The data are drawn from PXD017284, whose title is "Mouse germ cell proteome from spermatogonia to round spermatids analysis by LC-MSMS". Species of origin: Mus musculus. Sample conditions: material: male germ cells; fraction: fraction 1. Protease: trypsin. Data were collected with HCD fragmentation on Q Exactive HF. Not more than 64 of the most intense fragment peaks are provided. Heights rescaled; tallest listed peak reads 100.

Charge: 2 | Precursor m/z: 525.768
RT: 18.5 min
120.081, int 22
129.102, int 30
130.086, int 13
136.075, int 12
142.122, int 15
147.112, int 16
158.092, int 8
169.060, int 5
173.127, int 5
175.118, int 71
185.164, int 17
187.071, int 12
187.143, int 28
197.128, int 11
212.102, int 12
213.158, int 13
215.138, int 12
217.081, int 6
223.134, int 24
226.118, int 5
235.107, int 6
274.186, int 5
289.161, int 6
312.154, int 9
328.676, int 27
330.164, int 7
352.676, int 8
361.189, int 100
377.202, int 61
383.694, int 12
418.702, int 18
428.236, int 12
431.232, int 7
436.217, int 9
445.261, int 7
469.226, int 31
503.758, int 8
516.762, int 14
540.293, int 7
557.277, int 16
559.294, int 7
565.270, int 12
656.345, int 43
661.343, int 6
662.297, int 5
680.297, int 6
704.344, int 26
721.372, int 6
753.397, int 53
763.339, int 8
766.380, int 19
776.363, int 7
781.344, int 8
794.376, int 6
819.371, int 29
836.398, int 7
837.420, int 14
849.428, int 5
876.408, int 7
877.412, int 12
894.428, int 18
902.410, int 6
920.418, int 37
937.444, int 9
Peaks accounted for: [(175.118, "y1"), (445.261, "y3"), (721.372, "y5"), (361.189, "y5(2+)"), (836.398, "y6"), (418.702, "y6(2+)"), (937.444, "y7"), (469.226, "y7(2+)"), (215.138, "b2"), (330.164, "b3"), (158.092, "y1-17"), (428.236, "y3-17"), (557.277, "y4-17"), (704.344, "y5-17"), (352.676, "y5-17(2+)"), (819.371, "y6-17"), (920.418, "y7-17"), (197.128, "b2-18"), (312.154, "b3-18"), (187.143, "a2"), (516.762, "p-18(2+)"), (217.081, "internal TD"), (120.081, "Imm-F")]
Proposed peptide: ITDFENRR
Certainty: 99%
Explained intensity: 47% | Backbone bonds with an ion: 5 of 7 | Protein: Ubiquitin carboxyl-terminal hydrolase 7 (Usp7, Q6A4J8) | Residues: 886-893 | Observed mass: 1049.521 Da